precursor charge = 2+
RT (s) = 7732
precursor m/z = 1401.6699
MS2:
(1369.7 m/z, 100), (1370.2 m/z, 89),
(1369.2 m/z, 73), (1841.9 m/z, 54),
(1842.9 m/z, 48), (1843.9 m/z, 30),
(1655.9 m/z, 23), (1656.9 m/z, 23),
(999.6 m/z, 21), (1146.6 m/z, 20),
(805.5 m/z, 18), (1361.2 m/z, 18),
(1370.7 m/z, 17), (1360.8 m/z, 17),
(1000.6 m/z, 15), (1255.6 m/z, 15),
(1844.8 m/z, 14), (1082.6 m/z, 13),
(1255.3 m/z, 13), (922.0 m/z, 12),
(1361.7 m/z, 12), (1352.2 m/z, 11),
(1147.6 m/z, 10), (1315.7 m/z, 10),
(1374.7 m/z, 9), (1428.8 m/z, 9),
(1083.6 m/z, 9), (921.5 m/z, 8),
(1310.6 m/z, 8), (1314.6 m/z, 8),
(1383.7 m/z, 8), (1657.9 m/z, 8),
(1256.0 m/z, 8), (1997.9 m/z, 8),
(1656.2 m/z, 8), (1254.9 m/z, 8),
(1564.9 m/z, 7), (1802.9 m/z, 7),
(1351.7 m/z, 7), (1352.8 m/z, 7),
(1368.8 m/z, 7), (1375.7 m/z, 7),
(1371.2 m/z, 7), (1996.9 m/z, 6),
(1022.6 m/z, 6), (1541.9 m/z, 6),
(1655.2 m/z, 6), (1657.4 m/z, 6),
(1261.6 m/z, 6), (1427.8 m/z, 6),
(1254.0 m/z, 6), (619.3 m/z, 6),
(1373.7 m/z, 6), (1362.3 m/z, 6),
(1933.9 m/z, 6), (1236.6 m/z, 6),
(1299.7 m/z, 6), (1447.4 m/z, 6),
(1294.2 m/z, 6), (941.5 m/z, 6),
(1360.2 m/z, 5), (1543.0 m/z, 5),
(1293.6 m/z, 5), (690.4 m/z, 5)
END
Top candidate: [+304.2054]-EQQNAFYEILN[+0.9840]M[+15.9949]PNLNEEQR with an M+1 precursor
Confidence in the match: 15%
Other possibilities: [+304.2054]-EQQN[+0.9840]AFYEILNM[+15.9949]PN[+0.9840]LNEEQR (15%); [+304.2054]-EQQN[+0.9840]AFYEILNM[+15.9949]PNLN[+0.9840]EEQR (15%); [+304.2054]-EQQN[+0.9840]AFYEILNM[+15.9949]PNLNEEQ[+0.9840]R (15%)
Annotated peaks (top candidate): b3 690.4, y8 999.6, y8 13C 1000.6, b6 1022.6, y9 1146.6, y9 13C 1147.6, y10 1261.6, b8 1314.6, y11 1374.7, y11 13C 1375.7, b9 1427.8, b11 1655.9, b12 1802.9, b14-NH3 1996.9

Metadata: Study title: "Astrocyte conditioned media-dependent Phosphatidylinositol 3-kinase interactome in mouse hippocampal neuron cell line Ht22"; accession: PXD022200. Sample source (organism): Mus musculus. The sample: strain: Ht22; material: cells; extract: PI3K p85 immunoprecipitate; mixed channels: astrocyte conditioned media x3, cell-free media x3, blocking-peptide negative control. Proteins were digested with trypsin. Precursors were fragmented using CID; instrument: Orbitrap Fusion. Fragments were measured at unit resolution, so match them within 0.5 m/z.